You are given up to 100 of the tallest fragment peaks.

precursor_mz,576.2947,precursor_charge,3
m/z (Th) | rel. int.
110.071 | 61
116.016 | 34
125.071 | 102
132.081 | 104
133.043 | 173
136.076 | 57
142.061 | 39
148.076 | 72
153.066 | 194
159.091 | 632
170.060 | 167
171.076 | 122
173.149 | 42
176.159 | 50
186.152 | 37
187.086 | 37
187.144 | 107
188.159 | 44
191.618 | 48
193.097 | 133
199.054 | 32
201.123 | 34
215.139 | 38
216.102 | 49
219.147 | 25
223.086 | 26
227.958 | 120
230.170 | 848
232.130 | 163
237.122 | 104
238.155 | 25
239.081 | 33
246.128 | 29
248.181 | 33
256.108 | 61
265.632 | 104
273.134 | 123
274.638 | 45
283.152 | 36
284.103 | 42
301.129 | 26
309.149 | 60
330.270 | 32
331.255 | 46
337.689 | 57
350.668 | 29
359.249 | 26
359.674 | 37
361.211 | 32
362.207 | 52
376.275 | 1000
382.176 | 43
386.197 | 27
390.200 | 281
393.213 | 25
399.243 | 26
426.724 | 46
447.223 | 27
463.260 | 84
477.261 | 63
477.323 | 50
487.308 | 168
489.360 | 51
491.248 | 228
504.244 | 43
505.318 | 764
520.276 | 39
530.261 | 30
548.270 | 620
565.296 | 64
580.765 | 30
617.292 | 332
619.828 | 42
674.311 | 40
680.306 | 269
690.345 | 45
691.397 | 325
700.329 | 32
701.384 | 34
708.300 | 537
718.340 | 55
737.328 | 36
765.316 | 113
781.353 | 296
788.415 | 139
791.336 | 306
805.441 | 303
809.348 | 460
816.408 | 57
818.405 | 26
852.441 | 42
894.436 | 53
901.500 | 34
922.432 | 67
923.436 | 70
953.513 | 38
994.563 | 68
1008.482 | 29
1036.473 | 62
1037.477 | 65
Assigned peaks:
  376.275 y1
  505.318 y2
  691.397 y3
  805.441 y4
  390.200 b1
  491.248 b2
  548.270 b3
  708.300 b4
  809.348 b5
  922.432 b6
  1036.473 b7
  359.249 y1-NH3
  487.308 y2-H2O
  337.689 y3-NH3++
  788.415 y4-NH3
  901.500 y5-NH3
  530.261 b3-H2O
  791.336 b5-H2O
  362.207 a1
  520.276 a3
  680.306 a4
  781.353 a5
  894.436 a6
  1008.482 a7
  187.144 internal TI-CO
  215.139 internal TI
  273.134 internal NW-CO
  301.129 internal NW
  133.043 immonium C(cam)
  159.091 immonium W
  230.170 whole tag
  923.436 b6 iso1
  1037.477 b7 iso1
Possible sequences:
1. [+229.1629]-C[+57.0215]TGC[+57.0215]TINWEK[+229.1629] (prob. 0.99)
Precursor mass error: +2.2 ppm
Matched intensity: 67%
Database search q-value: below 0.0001
From protein: Nucleosome assembly protein NAP-1 (Nap1, Q24150)
Position in protein: 231-240
Species: Drosophila melanogaster
Precursor neutral mass: 1725.862 Da
Order taken from the database: none

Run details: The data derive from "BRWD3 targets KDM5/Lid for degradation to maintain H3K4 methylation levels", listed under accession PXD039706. The sample was prepared from Drosophila melanogaster. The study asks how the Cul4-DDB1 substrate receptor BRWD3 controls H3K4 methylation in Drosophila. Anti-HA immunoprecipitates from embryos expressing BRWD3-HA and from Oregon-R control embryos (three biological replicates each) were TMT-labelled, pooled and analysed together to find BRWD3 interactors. The sample: material: embryos; time: 18-24 h after egg laying; extract: anti-HA immunoprecipitation; mixed conditions: BRWD3-HA IP and Oregon-R control IP, 3 replicates each. The proteins had been digested by trypsin. Spectra were recorded on Orbitrap Fusion using HCD fragmentation.